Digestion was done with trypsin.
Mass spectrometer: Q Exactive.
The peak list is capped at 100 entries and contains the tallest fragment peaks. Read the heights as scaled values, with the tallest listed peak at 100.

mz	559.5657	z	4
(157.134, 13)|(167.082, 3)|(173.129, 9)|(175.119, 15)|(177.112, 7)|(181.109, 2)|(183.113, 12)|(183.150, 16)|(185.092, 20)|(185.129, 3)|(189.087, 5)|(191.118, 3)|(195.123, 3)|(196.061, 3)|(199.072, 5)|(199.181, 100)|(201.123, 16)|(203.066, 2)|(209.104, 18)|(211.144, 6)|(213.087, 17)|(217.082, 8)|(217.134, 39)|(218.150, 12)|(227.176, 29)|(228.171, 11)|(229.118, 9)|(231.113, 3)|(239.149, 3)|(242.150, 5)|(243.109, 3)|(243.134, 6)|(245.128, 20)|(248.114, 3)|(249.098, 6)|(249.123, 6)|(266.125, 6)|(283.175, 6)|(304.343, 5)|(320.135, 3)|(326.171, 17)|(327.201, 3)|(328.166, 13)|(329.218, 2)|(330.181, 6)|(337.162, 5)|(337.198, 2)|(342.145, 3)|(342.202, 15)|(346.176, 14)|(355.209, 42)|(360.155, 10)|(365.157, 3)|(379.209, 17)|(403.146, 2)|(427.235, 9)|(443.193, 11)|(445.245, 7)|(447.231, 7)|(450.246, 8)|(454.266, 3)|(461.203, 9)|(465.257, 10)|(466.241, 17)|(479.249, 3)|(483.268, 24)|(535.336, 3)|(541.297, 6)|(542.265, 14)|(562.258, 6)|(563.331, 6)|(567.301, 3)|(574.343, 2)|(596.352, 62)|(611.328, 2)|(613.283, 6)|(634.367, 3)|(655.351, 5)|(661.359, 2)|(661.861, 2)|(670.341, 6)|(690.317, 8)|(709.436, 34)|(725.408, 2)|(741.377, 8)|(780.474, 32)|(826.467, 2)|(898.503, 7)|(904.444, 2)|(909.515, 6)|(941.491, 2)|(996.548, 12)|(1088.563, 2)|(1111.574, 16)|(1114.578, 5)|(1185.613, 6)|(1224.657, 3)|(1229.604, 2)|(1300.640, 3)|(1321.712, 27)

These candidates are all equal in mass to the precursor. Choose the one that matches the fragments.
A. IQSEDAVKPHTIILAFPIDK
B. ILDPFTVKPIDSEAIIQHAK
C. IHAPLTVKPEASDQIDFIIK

B: ILDPFTVKPIDSEAIIQHAK. Matched b and y ions by option: 2 for A, 15 for B and 0 for C.

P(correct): 0.99
Peak identities:
ion	m/z
int AI-CO	157.134
int HA-CO	181.109
int PI-CO	183.150
int DP-CO	185.092
int AI	185.129
int SE-CO	189.087
int SE-H2O	199.072
a_2	199.181
y_2-NH3	201.123
int DS	203.066
int HA	209.104
int PI	211.144
int DP	213.087
int SE	217.082
int PF-CO	217.134
y_2	218.150
b_2	227.176
int VK	228.171
int LD	229.118
int FT-H2O	231.113
int IQ	242.150
int PF	245.128
int FT	249.123
int QH	266.125
int LDP	326.171
int PFT-H2O	328.166
int TVK	329.218
int QHA	337.162
y_3-H2O	337.198
b_3	342.202
int PFT	346.176
y_3	355.209
int DPF	360.155
int IQH	379.209
int DSEA	403.146
int PFTV	445.245
int IQHA	450.246
int KPID	454.266
int DPFT	461.203
y_4-H2O	465.257
y_4-NH3	466.241
y_4	483.268
y_5	596.352
int PIDSEA	613.283
b_12-NH3++	655.351
y_12++	661.359
y_12++ isotope	661.861
y_6	709.436
y_13++	725.408
y_7	780.474
y_8	909.515
y_9	996.548
y_10	1111.574
y_11	1224.657
y_12	1321.712